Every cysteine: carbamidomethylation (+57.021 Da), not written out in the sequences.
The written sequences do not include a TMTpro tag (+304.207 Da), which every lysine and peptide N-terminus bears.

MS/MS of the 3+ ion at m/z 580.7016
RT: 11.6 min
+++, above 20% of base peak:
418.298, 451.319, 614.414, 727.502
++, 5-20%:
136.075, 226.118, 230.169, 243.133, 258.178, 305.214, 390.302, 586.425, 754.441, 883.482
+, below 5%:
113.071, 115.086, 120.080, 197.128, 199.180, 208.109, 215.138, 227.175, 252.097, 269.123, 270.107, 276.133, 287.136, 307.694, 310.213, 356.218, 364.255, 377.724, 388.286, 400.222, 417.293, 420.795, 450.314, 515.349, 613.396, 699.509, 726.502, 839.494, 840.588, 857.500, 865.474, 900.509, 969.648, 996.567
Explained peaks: y1 = 451.319; y2^2 = 307.694; y4 = 900.509; b1 = 418.298; b2 = 515.349; b3 = 614.414; b4 = 727.502; b5 = 840.588; y3-17 = 754.441; y3-17^2 = 377.724; y4-17 = 883.482; y5-17 = 996.567; a1 = 390.302; a3 = 586.425; a4 = 699.509; int PV = 197.128; int II-28 = 199.180; int IE-28 = 215.138; int II = 227.175; int IE = 243.133; int ER[Deamidated]-18 = 269.123; int ER[Deamidated] = 287.136; int PVI = 310.213; int IIE = 356.218; int IER[Deamidated] = 400.222; imm. Y = 136.075; tag ion = 305.214
Match: IPVIIER[Deamidated]YK, fairly high, 90%
Modified residues: citrullination on R7
Mass error: -0.7 ppm
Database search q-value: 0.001
Observed mass: 1739.083 Da

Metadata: The analysed material came from Homo sapiens. Sample details: run type: fraction series; material: spinal cord tissue; extract: high-pH reversed-phase peptide fraction; fraction: 23. Digestion protease: trypsin. Tandem mass spectra were obtained on Orbitrap Astral by means of HCD fragmentation.